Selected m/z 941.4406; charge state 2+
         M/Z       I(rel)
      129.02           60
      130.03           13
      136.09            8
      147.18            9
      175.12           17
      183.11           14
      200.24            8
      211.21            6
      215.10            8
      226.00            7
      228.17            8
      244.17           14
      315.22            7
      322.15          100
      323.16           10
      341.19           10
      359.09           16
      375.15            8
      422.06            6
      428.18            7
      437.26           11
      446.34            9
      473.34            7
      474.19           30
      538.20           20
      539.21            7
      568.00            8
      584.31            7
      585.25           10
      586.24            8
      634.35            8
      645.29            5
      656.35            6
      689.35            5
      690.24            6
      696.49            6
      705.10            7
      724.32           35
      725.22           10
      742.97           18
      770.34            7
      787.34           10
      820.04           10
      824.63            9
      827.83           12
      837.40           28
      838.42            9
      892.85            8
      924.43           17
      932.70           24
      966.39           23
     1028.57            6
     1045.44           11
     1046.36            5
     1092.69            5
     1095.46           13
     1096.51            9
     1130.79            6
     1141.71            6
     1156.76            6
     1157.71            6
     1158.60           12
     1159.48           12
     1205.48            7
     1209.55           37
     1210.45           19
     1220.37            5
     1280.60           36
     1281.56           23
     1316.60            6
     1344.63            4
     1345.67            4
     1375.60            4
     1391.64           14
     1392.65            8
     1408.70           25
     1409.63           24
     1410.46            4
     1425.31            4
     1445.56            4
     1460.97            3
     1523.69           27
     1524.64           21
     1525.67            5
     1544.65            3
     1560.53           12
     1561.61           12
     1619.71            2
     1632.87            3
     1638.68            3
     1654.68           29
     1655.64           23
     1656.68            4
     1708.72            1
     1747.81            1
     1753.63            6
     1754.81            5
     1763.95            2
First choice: KVMDQANEEIWTDFR
Estimated confidence: high
Formula: C82H124N22O27S
Calculated mass: 1880.8727 Da
Intensity explained: 65%
Bond coverage: 14 of 14
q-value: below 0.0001
Ion assignments: 175.12 y1, 200.24 a2, 211.21 b2-17, 228.17 b2, 322.15 y2, 341.19 b3-18, 359.09 b3, 437.26 y3, 474.19 b4, 538.20 y4, 539.21 y4+i, 584.31 b5-18, 585.25 b5-17, 645.29 a6, 656.35 b6-17, 724.32 y5, 725.22 y5+i, 770.34 b7-17, 787.34 b7, 827.83 y13(2+), 837.40 y6, 838.42 y6+i, 932.70 prec-18(2+), 966.39 y7, 1045.44 b9, 1046.36 b9+i, 1095.46 y8, 1096.51 y8+i, 1158.60 b10, 1209.55 y9, 1210.45 y9+i, 1280.60 y10, 1281.56 y10+i, 1316.60 a11, 1344.63 b11, 1345.67 b11+i, 1391.64 y11-17, 1392.65 y11-17+i, 1408.70 y11, 1409.63 y11+i, 1445.56 b12, 1523.69 y12, 1524.64 y12+i, 1654.68 y13, 1655.64 y13+i, 1753.63 y14, 1754.81 y14+i

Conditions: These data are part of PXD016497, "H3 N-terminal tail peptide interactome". The analysed material came from Xenopus laevis. The sample: material: egg extract; extract: biotinylated H3.3 N-terminal tail peptide pull-down, streptavidin beads. The protein sample was treated with trypsin for digestion. Mass spectrometer: Orbitrap Fusion. Fragmentation method: HCD. Low-resolution MS/MS; allow 0.5 m/z on fragment masses.